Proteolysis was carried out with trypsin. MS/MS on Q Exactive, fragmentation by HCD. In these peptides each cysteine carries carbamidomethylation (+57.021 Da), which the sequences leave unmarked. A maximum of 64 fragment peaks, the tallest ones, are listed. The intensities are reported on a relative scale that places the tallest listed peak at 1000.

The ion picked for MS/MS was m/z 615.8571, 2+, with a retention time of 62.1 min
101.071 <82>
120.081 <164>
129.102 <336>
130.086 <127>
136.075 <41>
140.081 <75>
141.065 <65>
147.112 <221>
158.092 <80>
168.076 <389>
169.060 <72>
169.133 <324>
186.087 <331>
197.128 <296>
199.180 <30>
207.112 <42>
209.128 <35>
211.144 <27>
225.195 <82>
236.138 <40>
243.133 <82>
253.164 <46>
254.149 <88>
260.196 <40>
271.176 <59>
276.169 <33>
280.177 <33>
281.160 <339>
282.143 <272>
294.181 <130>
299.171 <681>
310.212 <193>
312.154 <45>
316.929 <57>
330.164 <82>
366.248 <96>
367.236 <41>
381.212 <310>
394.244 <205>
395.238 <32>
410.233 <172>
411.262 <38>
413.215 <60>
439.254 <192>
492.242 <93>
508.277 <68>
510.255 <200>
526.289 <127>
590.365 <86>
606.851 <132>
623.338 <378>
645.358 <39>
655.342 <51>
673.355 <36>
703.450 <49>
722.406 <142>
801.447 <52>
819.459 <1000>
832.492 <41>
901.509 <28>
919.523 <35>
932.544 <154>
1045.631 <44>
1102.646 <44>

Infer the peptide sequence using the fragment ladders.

The 2+ precursor at m/z 615.8571 corresponds to a neutral mass of 1229.700 Da.

With water plus a proton (19.018) as the starting point, the y ladder from the C-terminus reads:
y1 147.112: +128.094 = K
y2 294.181: +147.069 = F
y3 381.212: +87.031 = S
y4 510.255: +129.043 = E
y5 623.338: +113.083 = L/I
y6 722.406: +99.068 = V
y7 819.459: +97.053 = P
y8 932.544: +113.085 = L/I
y9 1045.631: +113.087 = L/I
y10 1102.646: +57.015 = G
What remains between the final y ion and the whole peptide (MH+)? 128.06 = Q

b fragments, read from the N-terminus, starting with one proton (1.007):
b2 186.087: +185.080 = a gap that could be A + N, or G + Q
b3 299.171: +113.084 = L/I

The peptide in the match is QGLLPVLESFK, at 1229.702 Da by calculation. The steps do not tell L from I, so the letters chosen there are not shown by the ladders.

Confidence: secure
Peak identities: 147.112 (y1) | 294.181 (y2) | 381.212 (y3) | 510.255 (y4) | 623.338 (y5) | 722.406 (y6) | 819.459 (y7) | 410.233 (y7(2+)) | 932.544 (y8) | 1045.631 (y9) | 1102.646 (y10) | 186.087 (b2) | 299.171 (b3) | 129.102 (y1-18) | 130.086 (y1-17) | 276.169 (y2-18) | 492.242 (y4-18) | 801.447 (y7-18) | 168.076 (b2-18) | 169.060 (b2-17) | 281.160 (b3-18) | 282.143 (b3-17) | 394.244 (b4-18) | 590.365 (b6-18) | 703.450 (b7-18) | 832.492 (b8-18) | 919.523 (b9-18) | 101.071 (a1) | 158.092 (a2) | 271.176 (a3) | 606.851 (parent-18(2+)) | 169.133 (int PV-28) | 197.128 (int PV) | 211.144 (int LP) | 243.133 (int LE) | 310.212 (int LPV) | 312.154 (int LES-18) | 330.164 (int LES) | 439.254 (int PVLE) | 526.289 (int PVLES) | 673.355 (int PVLESF) | 120.081 (immonium F)